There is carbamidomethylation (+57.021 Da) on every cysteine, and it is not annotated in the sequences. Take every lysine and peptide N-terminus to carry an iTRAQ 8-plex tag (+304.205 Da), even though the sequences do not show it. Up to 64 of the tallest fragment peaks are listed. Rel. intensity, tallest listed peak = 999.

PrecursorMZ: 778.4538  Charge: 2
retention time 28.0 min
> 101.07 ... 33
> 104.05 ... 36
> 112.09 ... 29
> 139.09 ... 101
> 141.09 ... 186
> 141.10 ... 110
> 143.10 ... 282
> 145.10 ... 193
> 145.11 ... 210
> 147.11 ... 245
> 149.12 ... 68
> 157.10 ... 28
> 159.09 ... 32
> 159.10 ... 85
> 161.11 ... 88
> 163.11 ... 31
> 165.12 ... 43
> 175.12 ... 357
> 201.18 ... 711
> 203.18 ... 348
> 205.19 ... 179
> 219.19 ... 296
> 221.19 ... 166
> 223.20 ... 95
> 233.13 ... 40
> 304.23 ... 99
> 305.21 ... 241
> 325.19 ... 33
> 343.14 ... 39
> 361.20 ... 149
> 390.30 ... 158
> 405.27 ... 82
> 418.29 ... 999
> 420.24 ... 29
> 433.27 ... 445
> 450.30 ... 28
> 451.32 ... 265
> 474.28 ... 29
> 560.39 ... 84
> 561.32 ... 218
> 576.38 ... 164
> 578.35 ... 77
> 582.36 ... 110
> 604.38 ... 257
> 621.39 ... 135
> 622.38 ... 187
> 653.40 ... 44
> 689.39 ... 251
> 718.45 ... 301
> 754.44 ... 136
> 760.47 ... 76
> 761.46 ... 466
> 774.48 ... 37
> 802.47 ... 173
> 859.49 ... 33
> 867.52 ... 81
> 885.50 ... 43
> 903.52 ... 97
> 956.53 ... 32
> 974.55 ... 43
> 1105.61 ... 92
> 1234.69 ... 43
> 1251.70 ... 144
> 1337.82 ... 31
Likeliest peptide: QQQLTAMK (prob. 99%)
Mods: only the fixed ones
Monoisotopic mass: 1554.9013 Da
Mass error: -5.3 ppm
Cleavages seen: 7 of 7
Stretches of unproven order: none
Assigned peaks:
ion	m/z
Imm-Q	101.07
Imm-M	104.05
tag ion	305.21
a1	405.27
b1	433.27
y1	451.32
b2	561.32
y2	582.36
y3	653.40
b3	689.39
y4	754.44
a4	774.48
b4	802.47
y5	867.52
b5-H2O	885.50
b5	903.52
b6-H2O	956.53
b6	974.55

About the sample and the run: The sample comes from Homo sapiens. The digestion used trypsin. The spectra were recorded on Q Exactive.